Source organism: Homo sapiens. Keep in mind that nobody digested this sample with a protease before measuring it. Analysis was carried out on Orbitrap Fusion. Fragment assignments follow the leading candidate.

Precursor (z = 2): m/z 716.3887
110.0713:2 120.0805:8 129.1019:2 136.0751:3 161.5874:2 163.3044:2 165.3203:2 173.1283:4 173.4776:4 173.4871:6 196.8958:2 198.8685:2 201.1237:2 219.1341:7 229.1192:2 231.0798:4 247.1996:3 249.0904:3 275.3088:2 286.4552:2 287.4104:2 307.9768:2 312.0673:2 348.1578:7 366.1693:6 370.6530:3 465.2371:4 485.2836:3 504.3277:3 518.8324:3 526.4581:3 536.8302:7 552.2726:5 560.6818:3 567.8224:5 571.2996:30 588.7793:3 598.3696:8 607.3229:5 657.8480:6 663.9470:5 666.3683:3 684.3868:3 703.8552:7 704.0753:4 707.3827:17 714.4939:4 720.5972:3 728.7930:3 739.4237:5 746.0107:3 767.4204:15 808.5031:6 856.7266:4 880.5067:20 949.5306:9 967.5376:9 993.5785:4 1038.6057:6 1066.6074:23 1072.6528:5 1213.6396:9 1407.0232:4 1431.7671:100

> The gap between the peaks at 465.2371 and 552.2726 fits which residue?
A gap of 87.0355 fits serine (S), residue mass 87.0320.

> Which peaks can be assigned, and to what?
219.1341: y2 +TV; 366.1693: y3 +M[Oxidation]; 465.2371: y4 +V; 552.2726: y5 +S; 571.2996: b4; 767.4204: b6 +PV; 880.5067: b7 +L; 967.5376: b8 +S; 1066.6074: b9 +V; 1213.6396: b10 +M[Oxidation]; 607.3229: b10++; 657.8480: b11++ +T; 201.1237: y2-H2O; 348.1578: y3-H2O; 949.5306: b8-H2O; 739.4237: a6; 1038.6057: a9; 684.3868: p-CH4SO++; 707.3827: p-H2O++; 1431.7671: p

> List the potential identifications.
RIWDPVLSVM[Oxidation]TV (very strong, 99%)

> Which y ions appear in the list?
y2, y3, y4 and y5.

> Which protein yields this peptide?
Stomatin-like protein 1 (STOML1, Q9UBI4), residues 148 to 159.

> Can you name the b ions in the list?
b4, b6, b7, b8, b9, b10 and b11.